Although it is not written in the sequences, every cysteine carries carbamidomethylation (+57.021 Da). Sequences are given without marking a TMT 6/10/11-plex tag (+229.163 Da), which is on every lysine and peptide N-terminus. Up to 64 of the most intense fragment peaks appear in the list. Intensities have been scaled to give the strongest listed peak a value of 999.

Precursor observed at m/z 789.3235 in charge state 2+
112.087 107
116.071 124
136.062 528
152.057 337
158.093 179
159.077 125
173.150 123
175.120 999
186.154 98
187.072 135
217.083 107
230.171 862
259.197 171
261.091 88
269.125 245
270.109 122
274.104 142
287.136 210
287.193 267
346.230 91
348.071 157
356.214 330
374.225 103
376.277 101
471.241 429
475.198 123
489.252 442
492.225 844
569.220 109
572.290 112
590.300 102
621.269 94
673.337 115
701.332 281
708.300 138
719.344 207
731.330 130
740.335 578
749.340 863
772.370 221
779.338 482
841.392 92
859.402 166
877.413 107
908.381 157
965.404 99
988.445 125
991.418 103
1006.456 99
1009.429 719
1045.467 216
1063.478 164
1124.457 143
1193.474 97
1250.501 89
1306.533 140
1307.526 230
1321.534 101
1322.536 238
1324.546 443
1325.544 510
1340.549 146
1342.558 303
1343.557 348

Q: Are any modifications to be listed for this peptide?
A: Yes. The peptide carries the following: phosphorylation on S2.

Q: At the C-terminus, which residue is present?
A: Residue: arginine (R).

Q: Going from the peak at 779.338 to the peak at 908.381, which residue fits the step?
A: The gap amounts to 129.043; the matching residue is glutamate (E) at residue mass 129.043.

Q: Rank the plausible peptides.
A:
- GS(+79.97)DTEASEGMER, probability 95%

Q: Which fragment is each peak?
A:
R-NH3 immonium	112.09
y1-NH3	158.09
int. AS	159.08
y1	175.12
int. EG	187.07
int. DT	217.08
tag ion	230.17
a1	259.20
int. ME	261.09
int. SEG	274.10
y2-NH3	287.14
b1	287.19
b2-H3PO4	356.21
b3-H3PO4	471.24
y4-NH3	475.20
y4	492.23
b3	569.22
b4-H3PO4	572.29
y5	621.27
b5-H3PO4	701.33
y6	708.30
precursor-H3PO4^2	740.34
b6-H3PO4	772.37
y7	779.34
b7-H3PO4	859.40
y8	908.38
b8-H3PO4	988.45
y9-H2O	991.42
y9	1009.43
b9-H3PO4	1045.47
y10	1124.46
y11-H3PO4	1193.47